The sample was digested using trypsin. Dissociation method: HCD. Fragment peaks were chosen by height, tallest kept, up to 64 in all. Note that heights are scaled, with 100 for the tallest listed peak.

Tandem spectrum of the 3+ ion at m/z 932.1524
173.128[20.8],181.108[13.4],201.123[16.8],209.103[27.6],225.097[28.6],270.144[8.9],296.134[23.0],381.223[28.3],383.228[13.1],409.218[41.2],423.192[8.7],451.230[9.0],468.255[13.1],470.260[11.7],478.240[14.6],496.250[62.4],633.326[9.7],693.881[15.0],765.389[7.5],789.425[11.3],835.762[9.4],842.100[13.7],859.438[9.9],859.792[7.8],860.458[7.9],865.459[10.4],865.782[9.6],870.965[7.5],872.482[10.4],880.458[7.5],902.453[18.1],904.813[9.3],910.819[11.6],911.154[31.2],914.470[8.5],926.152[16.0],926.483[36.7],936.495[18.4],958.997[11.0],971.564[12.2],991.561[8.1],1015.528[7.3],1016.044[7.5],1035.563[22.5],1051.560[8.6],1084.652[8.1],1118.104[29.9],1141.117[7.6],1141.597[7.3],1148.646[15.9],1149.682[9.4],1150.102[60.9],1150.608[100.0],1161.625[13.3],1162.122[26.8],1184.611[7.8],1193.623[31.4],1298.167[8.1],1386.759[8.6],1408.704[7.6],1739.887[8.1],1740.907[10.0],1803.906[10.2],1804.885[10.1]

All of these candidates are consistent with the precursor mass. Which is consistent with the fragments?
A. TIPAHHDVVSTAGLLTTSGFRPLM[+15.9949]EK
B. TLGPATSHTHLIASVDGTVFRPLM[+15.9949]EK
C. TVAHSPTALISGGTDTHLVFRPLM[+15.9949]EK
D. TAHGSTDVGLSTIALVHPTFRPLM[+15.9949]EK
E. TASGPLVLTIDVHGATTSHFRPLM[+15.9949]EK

Answer: C (TVAHSPTALISGGTDTHLVFRPLM[+15.9949]EK).

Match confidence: almost certain, 99%
Assignments: a2 173.128, internal-AH-28 181.108, b2 201.123, internal-AH 209.103, internal-HS 225.097, internal-PTA 270.144, internal-AHS 296.134, a4 381.223, internal-PTAL 383.228, b4 409.218, y3 423.192, a5 468.255, b5-18 478.240, b5 496.250, y5 633.326, y11^2 693.881, b8 765.389, y6 789.425, b9-18 860.458, b18^2 880.458, y16^2 902.453, precursor-64^3 910.819, precursor-64^3 isotope 911.154, precursor-18^3 926.152, precursor-17^3 926.483, y7 936.495, y17^2 958.997, y8-64 971.564, b10 991.561, y18^2 1015.528, y8 1035.563, y9-64 1084.652, y21-64^2 1118.104, y21-18^2 1141.117, y21-17^2 1141.597, y9 1148.646, y21^2 1150.102, y21^2 isotope 1150.608, y22-64^2 1161.625, y22-64^2 isotope 1162.122, y22-18^2 1184.611, y22^2 1193.623, y11 1386.759, b15 1408.704, y16 1803.906